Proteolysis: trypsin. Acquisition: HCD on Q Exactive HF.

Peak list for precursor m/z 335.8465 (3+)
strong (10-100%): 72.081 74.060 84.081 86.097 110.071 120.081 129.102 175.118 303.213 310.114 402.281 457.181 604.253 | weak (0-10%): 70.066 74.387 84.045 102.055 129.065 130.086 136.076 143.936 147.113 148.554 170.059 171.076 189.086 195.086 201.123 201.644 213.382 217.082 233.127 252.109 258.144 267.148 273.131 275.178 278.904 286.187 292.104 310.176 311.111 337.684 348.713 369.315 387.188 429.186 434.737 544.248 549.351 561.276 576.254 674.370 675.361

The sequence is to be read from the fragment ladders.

Neutral mass 1004.518 Da (precursor m/z 335.8465, 3+).

Beginning at water plus a proton (19.018), read the y ions from the C-terminus:
y1 175.118: +156.100 = R
y2 303.213: +128.095 = K
y3 402.281: +99.068 = V
y4 549.351: +147.070 = F
Gap between the last y ion and the whole peptide (MH+): 456.17 = unidentified residues

The b-ion series, read from the N-terminus, with a start of 1.007 (one proton):
b2 195.086: +194.079 = maybe G + H; order not shown
b3 310.114: +115.028 = D
b4 457.181: +147.067 = F
b5 604.253: +147.072 = F
Between the last b ion and the whole peptide (MH+ - H2O): 383.26 = unidentified residues

Sequence with mass gaps: [gap 194.079]DFFVKR.

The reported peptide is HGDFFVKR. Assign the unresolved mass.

194.079 = HG (calculated 194.080)
The whole peptide comes to 1004.519 Da, against 1004.518 measured.

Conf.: 0.99
Ion assignments:
| m/z | ion |
|---|---|
| 175.118 | y1 +R |
| 303.213 | y2 +K |
| 402.281 | y3 +V |
| 201.644 | y3^2 |
| 549.351 | y4 +F |
| 275.178 | y4^2 |
| 348.713 | y5^2 +F |
| 434.737 | y7^2 +GD |
| 195.086 | b2 +HG |
| 310.114 | b3 +D |
| 457.181 | b4 +F |
| 604.253 | b5 +F |
| 286.187 | y2-17 |
| 292.104 | b3-18 |
| 429.186 | a4 |
| 576.254 | a5 |
| 72.081 | immonium V |
| 84.081 | immonium K-17 |
| 110.071 | immonium H |
| 120.081 | immonium F |